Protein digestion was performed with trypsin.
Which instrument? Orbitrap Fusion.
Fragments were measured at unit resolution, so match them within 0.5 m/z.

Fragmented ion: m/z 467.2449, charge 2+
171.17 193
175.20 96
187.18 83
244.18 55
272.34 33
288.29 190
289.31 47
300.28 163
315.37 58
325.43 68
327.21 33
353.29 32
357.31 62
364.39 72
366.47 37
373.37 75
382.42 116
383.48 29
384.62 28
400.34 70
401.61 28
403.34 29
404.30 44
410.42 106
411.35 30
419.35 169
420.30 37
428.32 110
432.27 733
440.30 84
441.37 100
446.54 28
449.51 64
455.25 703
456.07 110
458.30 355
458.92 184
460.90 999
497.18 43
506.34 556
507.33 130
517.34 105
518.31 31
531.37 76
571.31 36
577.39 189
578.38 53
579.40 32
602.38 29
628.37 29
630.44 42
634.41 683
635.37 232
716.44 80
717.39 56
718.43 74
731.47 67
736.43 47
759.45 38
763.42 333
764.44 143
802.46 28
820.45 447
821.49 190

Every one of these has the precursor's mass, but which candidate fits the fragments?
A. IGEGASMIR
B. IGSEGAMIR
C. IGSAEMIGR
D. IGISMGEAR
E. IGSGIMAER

A = IGEGASMIR. b and y ions that find a matching peak: 16 for A, 9 for B, 8 for C, 9 for D and 11 for E.

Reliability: 99%
Peaks accounted for: 171.17 is b2+, 175.20 is y1+, 288.29 is y2+, 300.28 is b3+, 357.31 is b4+, 382.42 is y7++, 419.35 is y3+, 420.30 is y3+ 13C, 428.32 is b5+, 458.30 is precursor-H2O++, 506.34 is y4+, 507.33 is y4+ 13C, 577.39 is y5+, 578.38 is y5+ 13C, 628.37 is b7-H2O+, 634.41 is y6+, 635.37 is y6+ 13C, 731.47 is a8+, 759.45 is b8+, 763.42 is y7+, 764.44 is y7+ 13C, 802.46 is y8-H2O+, 820.45 is y8+, 821.49 is y8+ 13C